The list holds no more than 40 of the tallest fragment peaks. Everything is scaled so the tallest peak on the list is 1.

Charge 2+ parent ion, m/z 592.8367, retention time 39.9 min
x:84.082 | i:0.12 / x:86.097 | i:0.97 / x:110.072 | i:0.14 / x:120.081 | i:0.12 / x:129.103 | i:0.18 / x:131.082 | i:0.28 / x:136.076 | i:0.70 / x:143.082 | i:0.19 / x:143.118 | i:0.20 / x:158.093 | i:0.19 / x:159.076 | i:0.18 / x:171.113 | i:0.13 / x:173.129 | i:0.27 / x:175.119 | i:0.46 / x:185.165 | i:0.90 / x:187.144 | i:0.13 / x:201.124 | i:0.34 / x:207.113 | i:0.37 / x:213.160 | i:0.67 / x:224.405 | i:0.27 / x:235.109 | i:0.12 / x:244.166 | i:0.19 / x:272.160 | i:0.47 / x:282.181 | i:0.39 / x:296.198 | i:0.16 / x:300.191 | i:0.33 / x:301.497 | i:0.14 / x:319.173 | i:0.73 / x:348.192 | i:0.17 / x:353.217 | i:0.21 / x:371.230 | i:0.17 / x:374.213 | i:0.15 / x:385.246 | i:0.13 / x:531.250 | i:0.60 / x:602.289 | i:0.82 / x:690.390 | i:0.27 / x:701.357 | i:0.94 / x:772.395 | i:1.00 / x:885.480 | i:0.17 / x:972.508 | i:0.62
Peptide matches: {"VLSLAVAPDGSR": 0.99}
Mods: none
Error: +2.3 ppm
Backbone bonds with an ion: 8 of 11
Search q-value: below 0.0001
Source protein: Tricorn protease homolog (OGH68_11550, A0ABY6I7V6)
Protein's organism: Streptomyces peucetius
Neutral mass: 1183.659 Da
Order not fixed by the main ion series: V1-L2, P8-D9, G10-S11
Annotation: 86.097 imm(L/I) | 143.118 internal AV-CO | 158.093 y1-NH3 | 171.113 internal AV | 173.129 internal LS-CO | 175.119 y1 | 185.165 a2 | 201.124 internal LS | 213.160 b2 | 272.160 internal SLA | 282.181 b3-H2O | 300.191 b3 | 319.173 y3 | 371.230 internal SLAV | 385.246 internal LSLA | 531.250 y5 | 602.289 y6 | 701.357 y7 | 772.395 y8 | 885.480 y9 | 972.508 y10

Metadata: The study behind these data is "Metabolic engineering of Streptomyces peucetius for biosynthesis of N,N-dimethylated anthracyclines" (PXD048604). Biological source: Streptomyces peucetius subsp. caesius. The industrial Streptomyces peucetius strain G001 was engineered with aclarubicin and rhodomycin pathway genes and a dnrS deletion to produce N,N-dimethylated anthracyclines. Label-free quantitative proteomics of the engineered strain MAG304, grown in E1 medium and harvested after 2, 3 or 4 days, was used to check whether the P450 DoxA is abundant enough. The digesting enzyme was trypsin. MS instrument: Q Exactive HF | fragmentation: HCD.